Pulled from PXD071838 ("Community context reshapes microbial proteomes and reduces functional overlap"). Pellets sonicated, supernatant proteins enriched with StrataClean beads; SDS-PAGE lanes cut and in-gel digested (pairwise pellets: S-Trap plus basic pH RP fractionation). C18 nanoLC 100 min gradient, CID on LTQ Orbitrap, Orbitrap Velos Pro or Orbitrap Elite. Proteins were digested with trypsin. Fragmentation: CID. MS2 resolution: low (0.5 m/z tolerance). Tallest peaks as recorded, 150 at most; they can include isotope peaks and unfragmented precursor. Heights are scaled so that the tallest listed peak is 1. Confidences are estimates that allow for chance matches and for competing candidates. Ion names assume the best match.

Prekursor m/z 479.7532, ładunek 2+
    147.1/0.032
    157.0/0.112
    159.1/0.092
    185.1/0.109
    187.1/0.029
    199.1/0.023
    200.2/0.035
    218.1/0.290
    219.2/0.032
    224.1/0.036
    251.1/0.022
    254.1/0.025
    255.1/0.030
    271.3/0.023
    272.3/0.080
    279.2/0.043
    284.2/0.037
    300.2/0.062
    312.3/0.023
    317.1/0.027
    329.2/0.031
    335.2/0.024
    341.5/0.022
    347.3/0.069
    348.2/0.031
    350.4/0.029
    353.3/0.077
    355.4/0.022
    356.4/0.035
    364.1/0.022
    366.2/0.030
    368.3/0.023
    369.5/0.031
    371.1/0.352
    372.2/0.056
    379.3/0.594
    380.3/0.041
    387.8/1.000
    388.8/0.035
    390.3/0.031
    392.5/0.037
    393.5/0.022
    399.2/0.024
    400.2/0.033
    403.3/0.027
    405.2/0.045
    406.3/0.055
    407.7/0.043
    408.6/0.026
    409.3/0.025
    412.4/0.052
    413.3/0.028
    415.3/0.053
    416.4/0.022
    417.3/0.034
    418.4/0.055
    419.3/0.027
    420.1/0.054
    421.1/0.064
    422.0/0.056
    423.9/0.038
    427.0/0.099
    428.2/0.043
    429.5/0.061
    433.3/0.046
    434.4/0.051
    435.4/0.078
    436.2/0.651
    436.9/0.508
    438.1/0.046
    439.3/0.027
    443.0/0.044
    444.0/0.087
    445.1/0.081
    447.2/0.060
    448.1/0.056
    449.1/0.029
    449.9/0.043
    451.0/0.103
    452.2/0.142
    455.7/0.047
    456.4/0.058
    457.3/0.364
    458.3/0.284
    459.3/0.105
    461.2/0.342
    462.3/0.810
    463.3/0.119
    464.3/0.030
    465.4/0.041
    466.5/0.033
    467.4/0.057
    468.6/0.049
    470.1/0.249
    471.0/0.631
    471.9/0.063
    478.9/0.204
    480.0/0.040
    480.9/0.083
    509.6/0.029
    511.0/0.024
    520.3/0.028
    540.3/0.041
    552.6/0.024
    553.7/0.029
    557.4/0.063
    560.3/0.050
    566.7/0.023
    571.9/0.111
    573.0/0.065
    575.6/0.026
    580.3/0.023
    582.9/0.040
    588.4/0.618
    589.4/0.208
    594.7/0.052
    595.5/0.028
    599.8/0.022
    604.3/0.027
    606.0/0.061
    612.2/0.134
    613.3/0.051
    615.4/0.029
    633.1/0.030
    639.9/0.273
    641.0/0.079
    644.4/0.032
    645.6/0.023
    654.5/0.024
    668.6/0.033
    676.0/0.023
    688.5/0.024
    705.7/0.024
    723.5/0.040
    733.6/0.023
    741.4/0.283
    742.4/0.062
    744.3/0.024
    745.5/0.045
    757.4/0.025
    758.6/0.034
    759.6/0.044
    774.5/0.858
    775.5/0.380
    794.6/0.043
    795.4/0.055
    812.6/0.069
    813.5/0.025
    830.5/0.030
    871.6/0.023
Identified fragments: 147.1 -> y1+; 218.1 -> y2+; 347.3 -> y3+; 588.4 -> y5+; 774.5 -> y6+; 387.8 -> y6++; 436.2 -> y7++; 185.1 -> b2+; 371.1 -> b3+; 612.2 -> b5+; 741.4 -> b6+; 157.0 -> a2+; 471.0 -> precursor-H2O++; 159.1 -> Imm-W; 372.2 -> b3+ M+1; 589.4 -> y5+ M+1; 613.3 -> b5+ M+1; 742.4 -> b6+ M+1; 775.5 -> y6+ M+1
Proposed sequence: SPWLQEAK [0.99]
Modifications: none; Chemical formula: C44H67N11O13; Calculated monoisotopic mass: 957.4920 Da; Explained intensity: 40%; Bonds covered: 6 of 7; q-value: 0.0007; Protein match: Phosphoribosylformylglycinamidine synthase (SAMN02745229_03150, A0A1M6BFQ8); Protein positions: 1156-1163; Protein's organism: Butyrivibrio fibrisolvens; Residues whose order the peaks leave open: L4-Q5